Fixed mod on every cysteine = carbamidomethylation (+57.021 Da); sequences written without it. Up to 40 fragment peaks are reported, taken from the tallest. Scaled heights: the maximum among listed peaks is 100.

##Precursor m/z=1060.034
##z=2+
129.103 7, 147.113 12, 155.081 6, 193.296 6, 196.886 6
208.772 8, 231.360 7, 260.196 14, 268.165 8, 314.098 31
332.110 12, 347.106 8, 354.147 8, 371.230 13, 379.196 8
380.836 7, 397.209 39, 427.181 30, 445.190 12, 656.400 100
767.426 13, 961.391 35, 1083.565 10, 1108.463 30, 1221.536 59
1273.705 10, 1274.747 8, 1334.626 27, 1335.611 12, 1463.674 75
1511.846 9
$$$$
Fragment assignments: 656.400 y6; 1463.674 b12; 1221.536 b10; 397.209 int. LEPG; 961.391 b8; 314.098 b3-H2O; 1108.463 b9; 427.181 b4-H2O; 1334.626 b11; 260.196 y2; 767.426 y7-H2O; 371.230 y3-H2O; 147.113 y1; 445.190 b4; 332.110 b3; 1273.705 y11; 268.165 int. PGI; 129.103 y1-H2O; 155.081 int. PG
Peptide: (ac)-SDSIYTHDFLLEPGIEIK
Assignment confidence: fairly high, 90%
Could also be: (ac)-SDSIYTHDFLLEPGLEIK [very low, 5%]
Modified residues: acetylation on the N-terminus | Chemical formula: C97H147N21O32 | Calculated monoisotopic mass: 2118.0521 Da | Matched intensity: 85% | Measured neutral mass: 2118.053 Da | Residues whose order the peaks leave open: S1-S3, Y5-H7, P13-E16

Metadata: Organisms in this study: Spodoptera frugiperda and Trichoplusia ni. The proteins underwent trypsin digestion. The software merged each recognised isotope cluster into one peak at charge 1.